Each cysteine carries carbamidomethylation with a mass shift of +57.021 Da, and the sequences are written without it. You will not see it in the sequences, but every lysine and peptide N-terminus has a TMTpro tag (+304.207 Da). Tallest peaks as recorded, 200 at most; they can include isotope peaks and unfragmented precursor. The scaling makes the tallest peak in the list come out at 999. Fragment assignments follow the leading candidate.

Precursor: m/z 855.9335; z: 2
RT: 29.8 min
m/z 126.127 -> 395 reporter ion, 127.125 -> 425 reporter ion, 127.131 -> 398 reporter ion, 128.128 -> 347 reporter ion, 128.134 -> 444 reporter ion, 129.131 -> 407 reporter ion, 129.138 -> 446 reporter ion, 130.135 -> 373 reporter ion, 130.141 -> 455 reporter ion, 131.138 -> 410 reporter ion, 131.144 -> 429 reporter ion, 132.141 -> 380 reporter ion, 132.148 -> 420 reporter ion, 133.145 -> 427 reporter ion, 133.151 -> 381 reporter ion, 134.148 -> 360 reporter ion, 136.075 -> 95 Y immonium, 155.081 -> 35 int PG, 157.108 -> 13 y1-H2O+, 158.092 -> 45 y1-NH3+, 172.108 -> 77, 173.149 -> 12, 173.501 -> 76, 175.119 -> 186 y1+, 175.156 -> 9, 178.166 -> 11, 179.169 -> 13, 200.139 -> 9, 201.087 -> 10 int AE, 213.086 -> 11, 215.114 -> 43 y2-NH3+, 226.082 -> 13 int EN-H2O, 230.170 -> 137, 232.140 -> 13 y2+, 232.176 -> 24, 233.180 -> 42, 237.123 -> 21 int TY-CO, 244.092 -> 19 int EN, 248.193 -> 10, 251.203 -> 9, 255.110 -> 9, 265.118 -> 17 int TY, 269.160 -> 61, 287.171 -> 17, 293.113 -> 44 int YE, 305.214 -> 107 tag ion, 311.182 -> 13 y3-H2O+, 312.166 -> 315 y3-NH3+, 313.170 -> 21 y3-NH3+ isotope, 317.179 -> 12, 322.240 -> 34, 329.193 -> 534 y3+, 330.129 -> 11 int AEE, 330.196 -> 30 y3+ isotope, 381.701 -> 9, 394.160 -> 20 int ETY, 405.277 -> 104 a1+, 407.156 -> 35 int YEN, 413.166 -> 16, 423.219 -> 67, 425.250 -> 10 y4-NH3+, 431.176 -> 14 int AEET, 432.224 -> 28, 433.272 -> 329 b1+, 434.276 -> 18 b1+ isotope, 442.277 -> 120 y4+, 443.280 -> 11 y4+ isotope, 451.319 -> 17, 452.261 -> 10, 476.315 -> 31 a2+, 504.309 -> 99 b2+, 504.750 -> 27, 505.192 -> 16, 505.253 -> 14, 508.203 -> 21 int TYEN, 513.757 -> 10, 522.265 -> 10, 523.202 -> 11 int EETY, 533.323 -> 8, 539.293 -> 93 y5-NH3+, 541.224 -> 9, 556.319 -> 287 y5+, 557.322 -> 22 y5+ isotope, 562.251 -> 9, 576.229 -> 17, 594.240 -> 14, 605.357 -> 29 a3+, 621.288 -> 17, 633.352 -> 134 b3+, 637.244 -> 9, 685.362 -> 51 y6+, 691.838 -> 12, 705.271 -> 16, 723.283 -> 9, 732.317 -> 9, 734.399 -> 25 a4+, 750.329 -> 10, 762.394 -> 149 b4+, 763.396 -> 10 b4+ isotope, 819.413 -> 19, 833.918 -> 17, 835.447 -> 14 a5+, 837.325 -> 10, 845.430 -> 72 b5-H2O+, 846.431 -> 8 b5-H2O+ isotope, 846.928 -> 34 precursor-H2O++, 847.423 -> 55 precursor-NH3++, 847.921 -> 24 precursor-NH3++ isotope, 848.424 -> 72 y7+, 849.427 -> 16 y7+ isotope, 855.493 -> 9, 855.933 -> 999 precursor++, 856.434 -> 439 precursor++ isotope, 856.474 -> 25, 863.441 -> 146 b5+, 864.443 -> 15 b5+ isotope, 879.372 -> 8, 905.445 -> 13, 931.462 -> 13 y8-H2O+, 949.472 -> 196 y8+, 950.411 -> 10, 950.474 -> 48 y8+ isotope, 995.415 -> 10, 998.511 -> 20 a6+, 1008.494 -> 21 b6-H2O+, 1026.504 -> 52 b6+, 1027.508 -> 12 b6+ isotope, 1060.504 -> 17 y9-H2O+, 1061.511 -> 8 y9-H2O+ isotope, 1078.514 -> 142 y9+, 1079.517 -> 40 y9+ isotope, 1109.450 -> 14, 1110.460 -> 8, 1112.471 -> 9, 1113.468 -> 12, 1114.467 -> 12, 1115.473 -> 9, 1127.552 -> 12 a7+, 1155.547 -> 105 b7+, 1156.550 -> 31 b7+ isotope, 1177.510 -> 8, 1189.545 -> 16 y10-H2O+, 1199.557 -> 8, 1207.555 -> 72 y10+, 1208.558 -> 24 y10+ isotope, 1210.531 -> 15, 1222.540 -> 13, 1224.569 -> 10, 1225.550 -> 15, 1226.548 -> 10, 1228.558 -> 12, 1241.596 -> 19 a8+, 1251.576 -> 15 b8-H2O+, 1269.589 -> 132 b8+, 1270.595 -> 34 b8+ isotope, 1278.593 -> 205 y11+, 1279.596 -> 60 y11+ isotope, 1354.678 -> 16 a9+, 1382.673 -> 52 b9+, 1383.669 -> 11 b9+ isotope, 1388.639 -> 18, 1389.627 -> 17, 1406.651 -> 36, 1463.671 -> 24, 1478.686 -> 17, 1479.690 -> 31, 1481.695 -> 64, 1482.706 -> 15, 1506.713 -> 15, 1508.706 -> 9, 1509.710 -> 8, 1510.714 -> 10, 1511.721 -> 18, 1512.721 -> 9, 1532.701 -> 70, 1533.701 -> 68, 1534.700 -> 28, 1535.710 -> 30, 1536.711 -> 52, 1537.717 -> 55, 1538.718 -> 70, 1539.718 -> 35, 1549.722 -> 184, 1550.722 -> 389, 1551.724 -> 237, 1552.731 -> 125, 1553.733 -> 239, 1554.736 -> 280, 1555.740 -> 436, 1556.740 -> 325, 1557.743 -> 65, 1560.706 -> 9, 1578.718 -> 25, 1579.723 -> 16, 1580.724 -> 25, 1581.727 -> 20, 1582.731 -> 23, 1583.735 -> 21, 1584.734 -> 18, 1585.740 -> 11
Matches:
  QAEETYENIPGR (0.99)
Modifications: only the fixed ones | Elemental formula: C67[13C]7H116N18[15N]2O26 | Theoretical neutral mass: 1709.8545 Da | Cleavages seen: 11 of 11 | From protein: Importin 5 (Ipo5, A0ABK0LAL4) | Location: 173-184 | Residues whose order the peaks leave open: none

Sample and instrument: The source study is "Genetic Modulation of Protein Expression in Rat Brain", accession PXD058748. The material is from Rattus norvegicus. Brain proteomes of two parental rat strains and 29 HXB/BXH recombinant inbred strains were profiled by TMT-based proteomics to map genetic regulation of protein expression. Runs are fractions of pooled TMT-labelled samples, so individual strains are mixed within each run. Experimental condition: material: whole brain. Enzyme used for proteolysis: trypsin. Data were collected with HCD fragmentation on Orbitrap Fusion.